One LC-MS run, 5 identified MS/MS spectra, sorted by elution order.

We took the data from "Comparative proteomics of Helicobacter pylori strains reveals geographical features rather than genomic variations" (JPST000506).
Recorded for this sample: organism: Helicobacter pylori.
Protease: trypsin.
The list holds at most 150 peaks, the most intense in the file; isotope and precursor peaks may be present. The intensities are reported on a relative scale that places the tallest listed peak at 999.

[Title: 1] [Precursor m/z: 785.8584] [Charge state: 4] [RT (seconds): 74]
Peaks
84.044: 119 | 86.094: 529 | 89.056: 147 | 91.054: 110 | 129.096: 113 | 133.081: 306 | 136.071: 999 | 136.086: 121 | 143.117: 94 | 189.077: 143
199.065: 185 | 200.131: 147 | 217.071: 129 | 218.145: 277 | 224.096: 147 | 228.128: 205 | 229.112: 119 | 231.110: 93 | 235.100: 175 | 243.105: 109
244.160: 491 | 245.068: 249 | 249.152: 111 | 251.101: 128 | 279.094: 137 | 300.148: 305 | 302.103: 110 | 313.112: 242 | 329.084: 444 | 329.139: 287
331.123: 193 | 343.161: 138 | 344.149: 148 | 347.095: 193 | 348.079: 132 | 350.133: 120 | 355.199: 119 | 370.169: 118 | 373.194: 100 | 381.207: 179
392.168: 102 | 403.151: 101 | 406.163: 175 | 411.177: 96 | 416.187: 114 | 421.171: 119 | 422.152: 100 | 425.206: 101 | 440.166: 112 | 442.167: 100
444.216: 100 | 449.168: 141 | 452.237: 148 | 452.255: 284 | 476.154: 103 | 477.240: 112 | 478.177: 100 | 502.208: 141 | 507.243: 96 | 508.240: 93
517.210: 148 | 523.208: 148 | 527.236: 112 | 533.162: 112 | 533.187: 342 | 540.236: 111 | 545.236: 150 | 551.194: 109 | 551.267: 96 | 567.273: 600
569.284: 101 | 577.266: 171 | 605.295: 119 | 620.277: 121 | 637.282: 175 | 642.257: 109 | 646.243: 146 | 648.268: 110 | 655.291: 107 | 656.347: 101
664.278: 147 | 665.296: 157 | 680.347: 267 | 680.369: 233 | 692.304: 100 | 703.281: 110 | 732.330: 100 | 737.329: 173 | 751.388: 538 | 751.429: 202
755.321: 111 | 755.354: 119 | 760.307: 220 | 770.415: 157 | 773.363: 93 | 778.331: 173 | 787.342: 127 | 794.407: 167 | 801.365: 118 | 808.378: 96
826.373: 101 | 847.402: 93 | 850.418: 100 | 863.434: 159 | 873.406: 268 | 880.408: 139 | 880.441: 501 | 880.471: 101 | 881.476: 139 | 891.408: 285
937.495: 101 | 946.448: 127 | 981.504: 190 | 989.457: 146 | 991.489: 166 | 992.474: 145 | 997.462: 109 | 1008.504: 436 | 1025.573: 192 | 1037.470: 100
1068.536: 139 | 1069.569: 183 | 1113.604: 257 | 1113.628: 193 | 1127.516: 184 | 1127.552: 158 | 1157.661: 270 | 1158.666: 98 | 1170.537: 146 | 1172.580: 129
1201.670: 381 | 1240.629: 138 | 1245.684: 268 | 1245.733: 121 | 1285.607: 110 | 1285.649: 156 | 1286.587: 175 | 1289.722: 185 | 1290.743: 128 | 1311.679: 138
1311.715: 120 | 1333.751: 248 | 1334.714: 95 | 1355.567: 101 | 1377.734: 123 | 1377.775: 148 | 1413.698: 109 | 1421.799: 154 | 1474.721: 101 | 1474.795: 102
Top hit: EGC(cam)FGLGGLYDEGLGTTQNYQEAIDAYAK (0.90)
Mods: carbamidomethylation on C3
Calculated monoisotopic mass: 3139.4081 Da
Order taken from the database: E1-C3, F4-G5, Y10-G13, L14-G15, N19-Y20, Y27-K29
Peaks accounted for: 84.044 (imm(E-H2O)), 86.094 (imm(L/I)), 347.095 (b3), 350.133 (internal-DAY), 381.207 (y3), 421.171 (internal-YQE), 422.152 (internal-GC(cam)FG), 452.255 (y4), 476.154 (b4-H2O), 533.187 (b5-H2O), 551.194 (b5), 567.273 (y5), 664.278 (b6), 680.369 (y6), 703.281 (b7-H2O), 751.388 (y7), 760.307 (b8-H2O), 778.331 (b8), 808.378 (y14 2+), 863.434 (y8-NH3), 873.406 (b9-H2O), 880.441 (y8), 891.408 (b9), 991.489 (y9-NH3), 1008.504 (y9), 1285.607 (y11), 1355.567 (b13), 1413.698 (y12)

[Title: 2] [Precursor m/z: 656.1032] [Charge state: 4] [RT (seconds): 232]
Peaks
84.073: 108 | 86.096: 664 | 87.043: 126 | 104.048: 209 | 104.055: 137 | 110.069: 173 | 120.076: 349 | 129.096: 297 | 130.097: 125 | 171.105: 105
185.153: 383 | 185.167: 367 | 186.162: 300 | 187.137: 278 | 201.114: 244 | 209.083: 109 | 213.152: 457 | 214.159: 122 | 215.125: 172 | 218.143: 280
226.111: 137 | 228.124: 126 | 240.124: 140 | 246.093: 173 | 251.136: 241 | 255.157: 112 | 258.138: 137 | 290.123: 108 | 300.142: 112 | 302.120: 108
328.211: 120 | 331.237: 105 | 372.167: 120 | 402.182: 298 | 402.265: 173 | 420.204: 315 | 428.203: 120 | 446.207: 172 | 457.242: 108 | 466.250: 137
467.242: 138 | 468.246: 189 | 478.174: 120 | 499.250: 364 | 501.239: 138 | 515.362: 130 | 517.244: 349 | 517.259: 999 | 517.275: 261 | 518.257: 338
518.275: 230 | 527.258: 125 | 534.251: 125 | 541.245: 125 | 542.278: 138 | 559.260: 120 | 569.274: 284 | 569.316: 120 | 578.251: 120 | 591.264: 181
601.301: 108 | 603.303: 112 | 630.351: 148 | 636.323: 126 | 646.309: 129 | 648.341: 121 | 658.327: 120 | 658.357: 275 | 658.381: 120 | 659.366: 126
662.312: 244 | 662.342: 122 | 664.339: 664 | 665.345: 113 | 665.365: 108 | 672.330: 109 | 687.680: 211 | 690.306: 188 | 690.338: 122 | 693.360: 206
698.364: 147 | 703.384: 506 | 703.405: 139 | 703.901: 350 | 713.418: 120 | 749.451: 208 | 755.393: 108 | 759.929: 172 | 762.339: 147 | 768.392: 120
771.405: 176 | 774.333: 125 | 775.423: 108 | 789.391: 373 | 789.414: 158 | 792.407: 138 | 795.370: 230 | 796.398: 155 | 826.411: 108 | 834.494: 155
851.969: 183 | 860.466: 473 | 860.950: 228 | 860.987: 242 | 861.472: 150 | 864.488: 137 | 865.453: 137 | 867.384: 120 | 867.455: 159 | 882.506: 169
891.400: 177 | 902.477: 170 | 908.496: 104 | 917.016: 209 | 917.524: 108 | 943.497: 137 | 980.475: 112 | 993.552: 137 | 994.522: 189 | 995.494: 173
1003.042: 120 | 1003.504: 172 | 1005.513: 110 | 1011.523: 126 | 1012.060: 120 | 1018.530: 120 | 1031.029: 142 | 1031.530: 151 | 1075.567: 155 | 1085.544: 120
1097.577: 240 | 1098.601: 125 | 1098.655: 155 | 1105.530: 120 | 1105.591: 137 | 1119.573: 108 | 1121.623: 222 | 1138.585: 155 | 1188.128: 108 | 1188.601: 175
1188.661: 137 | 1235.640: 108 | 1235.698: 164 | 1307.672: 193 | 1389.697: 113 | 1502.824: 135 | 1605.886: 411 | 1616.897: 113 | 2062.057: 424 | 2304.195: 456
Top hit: IVVTGMGMINSLGLNKEDSFLAIAK (0.90)
Mods: none
Calculated monoisotopic mass: 2620.3968 Da
Order taken from the database: I1-G7, G13-L14, K16-E17, S19-F20, I23-K25
Peaks accounted for: 86.096 (imm(L/I)), 104.055 (imm(M)), 185.167 (a2), 246.093 (internal-GMG), 331.237 (y3), 402.265 (y4), 446.207 (internal-MINS), 515.362 (y5), 658.357 (b7), 659.366 (b7 isotope), 703.384 (y13 2+), 749.451 (y7), 759.929 (y14 2+), 789.391 (b8), 851.969 (y16-NH3 2+), 860.466 (y16 2+), 864.488 (y8), 902.477 (b9), 908.496 (y17-NH3 2+), 917.016 (y17 2+), 917.524 (y17 2+ isotope), 1085.544 (b11-H2O), 1121.623 (y10), 1235.640 (y11), 1605.886 (y15)

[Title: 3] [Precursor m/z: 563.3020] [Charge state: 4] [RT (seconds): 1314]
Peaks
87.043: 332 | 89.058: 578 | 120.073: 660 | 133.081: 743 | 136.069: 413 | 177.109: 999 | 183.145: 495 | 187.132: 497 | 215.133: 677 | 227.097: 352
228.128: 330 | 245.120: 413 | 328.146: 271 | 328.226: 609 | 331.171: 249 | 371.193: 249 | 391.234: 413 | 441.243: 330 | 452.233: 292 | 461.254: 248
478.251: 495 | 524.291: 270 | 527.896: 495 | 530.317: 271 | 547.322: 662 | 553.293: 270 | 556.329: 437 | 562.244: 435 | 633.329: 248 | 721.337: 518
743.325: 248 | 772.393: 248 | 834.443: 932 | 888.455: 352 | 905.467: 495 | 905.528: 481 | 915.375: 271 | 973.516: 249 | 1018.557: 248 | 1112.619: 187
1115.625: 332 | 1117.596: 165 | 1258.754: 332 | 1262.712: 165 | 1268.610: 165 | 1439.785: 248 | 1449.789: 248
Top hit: TLIVFPETAYPIALENSPFK (0.90)
Mods: none
Calculated monoisotopic mass: 2249.1984 Da
Order taken from the database: T1-I3, V4-Y10, E15-S17, P18-K20
Peaks accounted for: 328.226 (b3), 391.234 (y3), 721.337 (y6), 834.443 (y7), 888.455 (y8-NH3), 905.467 (y8), 1018.557 (y9), 1115.625 (y10), 1117.596 (b10-H2O)

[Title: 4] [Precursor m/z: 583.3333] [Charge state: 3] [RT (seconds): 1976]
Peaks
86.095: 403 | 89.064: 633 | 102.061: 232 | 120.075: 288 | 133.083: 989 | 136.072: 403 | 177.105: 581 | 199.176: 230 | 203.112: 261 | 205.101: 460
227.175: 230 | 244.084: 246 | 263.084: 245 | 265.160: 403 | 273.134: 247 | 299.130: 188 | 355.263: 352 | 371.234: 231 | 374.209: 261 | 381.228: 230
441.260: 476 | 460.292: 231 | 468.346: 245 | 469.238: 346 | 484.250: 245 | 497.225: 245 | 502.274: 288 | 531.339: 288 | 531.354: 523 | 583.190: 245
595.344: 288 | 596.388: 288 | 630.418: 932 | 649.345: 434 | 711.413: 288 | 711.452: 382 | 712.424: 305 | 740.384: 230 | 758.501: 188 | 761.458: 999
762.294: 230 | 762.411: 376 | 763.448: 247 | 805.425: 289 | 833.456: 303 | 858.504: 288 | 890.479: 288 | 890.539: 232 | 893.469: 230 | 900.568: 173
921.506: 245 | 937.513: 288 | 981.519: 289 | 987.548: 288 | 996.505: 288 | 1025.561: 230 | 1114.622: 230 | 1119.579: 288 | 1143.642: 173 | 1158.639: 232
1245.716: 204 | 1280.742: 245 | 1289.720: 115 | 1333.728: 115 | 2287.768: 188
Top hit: KLLLQDFEMVALSLK (0.90)
Mods: none
Calculated monoisotopic mass: 1746.9954 Da
Order taken from the database: K1-L3, Q5-D6, A11-K15
Peaks accounted for: 86.095 (imm(L/I)), 355.263 (b3), 381.228 (y7 2+), 468.346 (b4), 531.354 (y5), 630.418 (y6), 711.452 (b6), 761.458 (y7), 858.504 (b7), 987.548 (b8)

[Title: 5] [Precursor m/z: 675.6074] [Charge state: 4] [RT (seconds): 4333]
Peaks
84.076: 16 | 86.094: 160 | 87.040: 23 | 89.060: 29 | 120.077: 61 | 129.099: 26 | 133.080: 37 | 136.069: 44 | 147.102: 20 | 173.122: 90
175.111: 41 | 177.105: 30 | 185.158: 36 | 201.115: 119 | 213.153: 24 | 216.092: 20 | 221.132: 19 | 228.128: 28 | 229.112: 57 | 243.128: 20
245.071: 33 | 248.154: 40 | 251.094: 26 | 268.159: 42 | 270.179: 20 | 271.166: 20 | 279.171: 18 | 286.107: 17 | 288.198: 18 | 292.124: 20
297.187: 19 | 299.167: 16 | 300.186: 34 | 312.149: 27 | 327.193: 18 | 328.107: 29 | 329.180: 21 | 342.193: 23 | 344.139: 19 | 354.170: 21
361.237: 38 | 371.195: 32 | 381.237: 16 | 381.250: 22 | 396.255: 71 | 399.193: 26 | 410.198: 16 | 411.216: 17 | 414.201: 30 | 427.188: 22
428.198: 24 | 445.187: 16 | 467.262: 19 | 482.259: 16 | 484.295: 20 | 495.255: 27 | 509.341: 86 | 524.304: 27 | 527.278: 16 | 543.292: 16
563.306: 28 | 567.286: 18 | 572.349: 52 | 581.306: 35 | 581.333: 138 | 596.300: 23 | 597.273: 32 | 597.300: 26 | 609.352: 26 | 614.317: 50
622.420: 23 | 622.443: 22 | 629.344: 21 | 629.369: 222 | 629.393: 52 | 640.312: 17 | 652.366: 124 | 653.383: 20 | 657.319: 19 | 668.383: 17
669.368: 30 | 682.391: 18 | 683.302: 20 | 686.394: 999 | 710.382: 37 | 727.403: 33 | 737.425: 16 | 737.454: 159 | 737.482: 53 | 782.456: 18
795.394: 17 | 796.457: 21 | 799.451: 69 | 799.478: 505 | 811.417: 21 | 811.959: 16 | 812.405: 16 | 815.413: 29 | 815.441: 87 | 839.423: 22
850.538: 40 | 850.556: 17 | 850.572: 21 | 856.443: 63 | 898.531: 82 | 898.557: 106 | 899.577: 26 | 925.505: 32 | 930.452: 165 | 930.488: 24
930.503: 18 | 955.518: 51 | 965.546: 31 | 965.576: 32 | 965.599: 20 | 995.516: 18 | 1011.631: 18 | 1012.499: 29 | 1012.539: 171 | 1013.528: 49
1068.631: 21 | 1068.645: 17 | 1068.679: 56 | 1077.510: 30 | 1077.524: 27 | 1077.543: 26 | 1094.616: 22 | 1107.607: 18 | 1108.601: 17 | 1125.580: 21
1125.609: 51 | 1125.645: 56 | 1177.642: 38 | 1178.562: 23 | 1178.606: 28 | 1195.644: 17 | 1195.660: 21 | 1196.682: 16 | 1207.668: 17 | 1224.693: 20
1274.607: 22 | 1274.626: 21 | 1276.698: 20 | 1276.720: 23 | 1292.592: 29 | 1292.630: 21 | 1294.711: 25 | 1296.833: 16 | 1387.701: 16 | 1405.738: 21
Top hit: KPAVILDLDETVLNTFDYAGYLTK (0.99)
Mods: none
Calculated monoisotopic mass: 2698.4105 Da
Order taken from the database: K1-A3, L22-K24
Peaks accounted for: 86.094 (imm(L/I)), 297.187 (b3), 329.180 (internal-LNT), 361.237 (y3), 381.250 (internal-PAVI), 396.255 (b4), 509.341 (b5), 524.304 (y4), 581.333 (y5), 622.420 (b6), 652.366 (y6), 737.454 (b7), 811.959 (b15 2+), 815.441 (y7), 850.538 (b8), 930.452 (y8), 965.576 (b9), 1077.524 (y9), 1094.616 (b10), 1177.642 (b11-H2O), 1178.562 (y10), 1178.606 (b11-NH3), 1195.660 (b11), 1274.607 (y11-H2O), 1276.720 (b12-H2O), 1292.630 (y11), 1294.711 (b12), 1387.701 (y12-H2O)
Probable co-eluting peptide: SLVENAIEVGIVIGGGNIIR (3+), giving 572.349 (y5), 614.317 (b6), 629.369 (y6), 686.394 (y7), 799.478 (y8), 856.443 (b8), 1011.631 (y10), 1068.645 (y11), 1125.609 (b11)